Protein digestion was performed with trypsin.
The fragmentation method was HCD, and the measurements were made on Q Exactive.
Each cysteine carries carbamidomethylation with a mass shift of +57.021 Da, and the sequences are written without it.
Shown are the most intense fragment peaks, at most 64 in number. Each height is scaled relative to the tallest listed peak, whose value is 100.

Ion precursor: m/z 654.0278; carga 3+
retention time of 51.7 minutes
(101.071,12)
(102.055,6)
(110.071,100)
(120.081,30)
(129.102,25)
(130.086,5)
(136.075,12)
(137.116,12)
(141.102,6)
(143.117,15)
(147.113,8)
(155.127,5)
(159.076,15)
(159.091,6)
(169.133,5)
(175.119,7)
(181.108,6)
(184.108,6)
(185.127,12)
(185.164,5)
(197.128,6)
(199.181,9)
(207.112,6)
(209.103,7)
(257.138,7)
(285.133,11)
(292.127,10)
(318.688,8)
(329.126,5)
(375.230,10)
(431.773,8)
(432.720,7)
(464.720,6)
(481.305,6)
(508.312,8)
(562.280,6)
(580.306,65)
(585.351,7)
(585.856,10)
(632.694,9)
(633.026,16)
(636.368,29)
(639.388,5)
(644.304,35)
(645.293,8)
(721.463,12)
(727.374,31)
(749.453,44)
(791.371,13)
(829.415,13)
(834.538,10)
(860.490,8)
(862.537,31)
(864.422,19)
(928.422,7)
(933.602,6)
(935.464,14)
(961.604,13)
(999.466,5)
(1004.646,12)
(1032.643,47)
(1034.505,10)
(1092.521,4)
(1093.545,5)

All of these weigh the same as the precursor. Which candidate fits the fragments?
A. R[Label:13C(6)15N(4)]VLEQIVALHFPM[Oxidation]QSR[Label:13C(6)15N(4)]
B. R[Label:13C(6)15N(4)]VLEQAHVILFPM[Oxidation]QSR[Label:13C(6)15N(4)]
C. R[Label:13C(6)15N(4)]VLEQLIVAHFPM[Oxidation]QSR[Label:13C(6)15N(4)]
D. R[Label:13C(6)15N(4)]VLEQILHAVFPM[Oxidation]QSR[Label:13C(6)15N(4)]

Choice C, R[Label:13C(6)15N(4)]VLEQLIVAHFPM[Oxidation]QSR[Label:13C(6)15N(4)].

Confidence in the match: 98%
Peaks accounted for: y1 +R[Label:13C(6)15N(4)] at 185.127, y5 at 644.304, y6 +F at 791.371, y7 +H at 928.422, y7^2 at 464.720, y8 +A at 999.466, b4 at 508.312, b5 +Q at 636.368, b5^2 at 318.688, b6 +L at 749.453, b6^2 at 375.230, b7 +I at 862.537, b7^2 at 431.773, b8 +V at 961.604, b8^2 at 481.305, b9 +A at 1032.643, b10^2 +H at 585.351, y5-CH4SO at 580.306, y6-CH4SO at 727.374, y7-CH4SO^2 at 432.720, y8-CH4SO at 935.464, a6 at 721.463, a7 at 834.538, a9 at 1004.646, parent-CH4SO^3 at 632.694, int(AH-CO) at 181.108, int(AH) at 209.103, int(HF-CO) at 257.138, int(HF) at 285.133, immonium Q at 101.071, immonium E at 102.055, immonium H at 110.071, immonium F at 120.081, b10^2 M+1 at 585.856, parent-CH4SO^3 M+1 at 633.026